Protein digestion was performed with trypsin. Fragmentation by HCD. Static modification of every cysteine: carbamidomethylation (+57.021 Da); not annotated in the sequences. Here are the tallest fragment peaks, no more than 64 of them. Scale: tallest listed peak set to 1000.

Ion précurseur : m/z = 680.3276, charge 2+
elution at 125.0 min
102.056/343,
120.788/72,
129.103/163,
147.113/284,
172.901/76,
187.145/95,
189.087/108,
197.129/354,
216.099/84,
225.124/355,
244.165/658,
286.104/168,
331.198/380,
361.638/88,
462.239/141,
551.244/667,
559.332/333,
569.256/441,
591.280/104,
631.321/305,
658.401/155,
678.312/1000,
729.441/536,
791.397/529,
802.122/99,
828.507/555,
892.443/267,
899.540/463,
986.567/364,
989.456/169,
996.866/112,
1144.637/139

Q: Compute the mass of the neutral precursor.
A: 1358.641 Da, found by subtracting 1.00728 from the m/z and multiplying the difference by 2.

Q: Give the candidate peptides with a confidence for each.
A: (pyro)-QLENTISEMSPK, 99%

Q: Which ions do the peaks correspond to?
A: 678.312 -> y6 | 551.244 -> b5-H2O | 244.165 -> y2 | 791.397 -> y7 | 569.256 -> b5 | 331.198 -> y3 | 225.124 -> b2 | 197.129 -> a2 | 102.056 -> imm. E | 147.113 -> y1 | 892.443 -> y8 | 989.456 -> y9-NH3 | 129.103 -> y1-H2O | 462.239 -> y4 | 591.280 -> y5 | 216.099 -> internal NT

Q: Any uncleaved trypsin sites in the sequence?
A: Zero.

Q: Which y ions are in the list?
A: y1, y2, y3, y4, y5, y6, y7 and y8.

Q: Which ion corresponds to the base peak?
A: The annotation at m/z 678.312 is y6, which stands for the last 6 residues (SEMSPK), charge 1+.